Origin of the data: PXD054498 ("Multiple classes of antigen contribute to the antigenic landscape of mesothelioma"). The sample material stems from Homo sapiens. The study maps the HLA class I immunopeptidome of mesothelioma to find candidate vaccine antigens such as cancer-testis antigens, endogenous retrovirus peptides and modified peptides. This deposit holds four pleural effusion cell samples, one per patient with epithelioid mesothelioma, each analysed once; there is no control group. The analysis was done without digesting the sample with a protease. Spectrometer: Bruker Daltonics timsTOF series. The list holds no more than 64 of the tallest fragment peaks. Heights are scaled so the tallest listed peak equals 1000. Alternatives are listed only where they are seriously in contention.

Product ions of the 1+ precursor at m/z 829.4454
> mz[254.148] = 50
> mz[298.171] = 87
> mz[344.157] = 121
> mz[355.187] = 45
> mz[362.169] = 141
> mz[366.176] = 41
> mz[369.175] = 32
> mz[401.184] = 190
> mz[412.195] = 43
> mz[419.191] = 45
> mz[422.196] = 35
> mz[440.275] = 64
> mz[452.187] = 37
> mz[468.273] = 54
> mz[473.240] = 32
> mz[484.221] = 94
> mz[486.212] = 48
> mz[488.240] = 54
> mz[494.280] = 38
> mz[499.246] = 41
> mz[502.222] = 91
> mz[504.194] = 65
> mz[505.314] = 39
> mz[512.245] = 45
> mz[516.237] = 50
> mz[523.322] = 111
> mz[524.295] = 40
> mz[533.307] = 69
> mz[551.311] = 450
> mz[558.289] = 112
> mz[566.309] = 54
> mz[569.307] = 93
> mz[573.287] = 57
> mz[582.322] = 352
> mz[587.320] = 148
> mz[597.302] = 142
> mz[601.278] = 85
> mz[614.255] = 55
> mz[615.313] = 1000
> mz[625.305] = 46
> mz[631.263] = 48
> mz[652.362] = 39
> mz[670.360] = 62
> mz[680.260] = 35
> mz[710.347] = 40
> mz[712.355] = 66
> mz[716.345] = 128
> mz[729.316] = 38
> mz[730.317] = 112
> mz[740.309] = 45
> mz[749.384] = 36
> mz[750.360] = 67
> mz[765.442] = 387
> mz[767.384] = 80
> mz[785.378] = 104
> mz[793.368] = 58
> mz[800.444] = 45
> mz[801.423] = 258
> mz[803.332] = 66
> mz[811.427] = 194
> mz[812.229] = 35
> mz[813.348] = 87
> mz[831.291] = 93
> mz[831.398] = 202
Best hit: LTGPVM(ox)PV
Confidence in the match: 0.98
Modifications: oxidation on M6; Chemical formula: C37H64N8O11S; Share of listed intensity explained: 51%; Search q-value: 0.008; Protein match: Large ribosomal subunit protein eL13 (RPL13, P26373); Location: 150-157; Measured neutral mass: 828.438 Da; Order not fixed by the main ion series: T2-G3, P4-V5
What each peak is:
m/z 362.169: y3
m/z 558.289: y5
m/z 716.345: y7
m/z 468.273: b5
m/z 615.313: b6
m/z 712.355: b7
m/z 298.171: y3-CH4SO
m/z 344.157: y3-H2O
m/z 551.311: y6-CH4SO
m/z 652.362: y7-CH4SO
m/z 597.302: b6-H2O
m/z 440.275: a5
m/z 587.320: a6
m/z 765.442: p-CH4SO
m/z 811.427: p-H2O
m/z 254.148: int(GPV)
m/z 355.187: int(TGPV)
m/z 401.184: int(GPVM(ox))